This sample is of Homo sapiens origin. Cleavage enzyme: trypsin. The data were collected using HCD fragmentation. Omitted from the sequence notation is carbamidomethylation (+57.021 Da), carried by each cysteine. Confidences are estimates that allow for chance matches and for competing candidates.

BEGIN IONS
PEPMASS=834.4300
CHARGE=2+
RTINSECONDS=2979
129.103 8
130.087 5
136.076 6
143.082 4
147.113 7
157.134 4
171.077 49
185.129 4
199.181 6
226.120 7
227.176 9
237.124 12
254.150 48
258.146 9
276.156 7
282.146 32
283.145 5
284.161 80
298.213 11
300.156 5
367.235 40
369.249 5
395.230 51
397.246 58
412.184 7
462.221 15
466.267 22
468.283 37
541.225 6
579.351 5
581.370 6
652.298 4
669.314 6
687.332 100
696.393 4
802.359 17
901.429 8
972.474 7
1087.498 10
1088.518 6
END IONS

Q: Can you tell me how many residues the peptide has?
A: Length: 15 residues.

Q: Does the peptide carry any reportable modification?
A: The answer is yes: acetylation on the N-terminus.

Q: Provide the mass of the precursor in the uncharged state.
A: 1666.845 Da, obtained as 2 × (m/z − 1.00728).

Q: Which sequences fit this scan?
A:
* [+42.0106]-QLLALDAVDPQGEEK, confident, 99%

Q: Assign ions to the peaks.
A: 687.332 -> y6, 284.161 -> b2, 397.246 -> b3, 171.077 -> b1, 468.283 -> b4, 802.359 -> y7, 462.221 -> y4, 298.213 -> int. LLA, 1087.498 -> y10, 227.176 -> int. LL, 258.146 -> y2-H2O, 129.103 -> y1-H2O, 901.429 -> y8, 226.120 -> int. PQ, 972.474 -> y9, 147.113 -> y1, 276.156 -> y2, 412.184 -> int. PQGE, 199.181 -> int. LL-CO, 581.370 -> b5, 541.225 -> int. PQGEE, 300.156 -> int. ALD, 369.249 -> a3, 130.087 -> y1-NH3, 696.393 -> b6, 157.134 -> int. LA-CO, 185.129 -> int. LA, 143.082 -> a1

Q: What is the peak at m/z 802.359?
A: That's y7 at m/z 802.359, in other words the last 7 residues (DPQGEEK), charge 1+.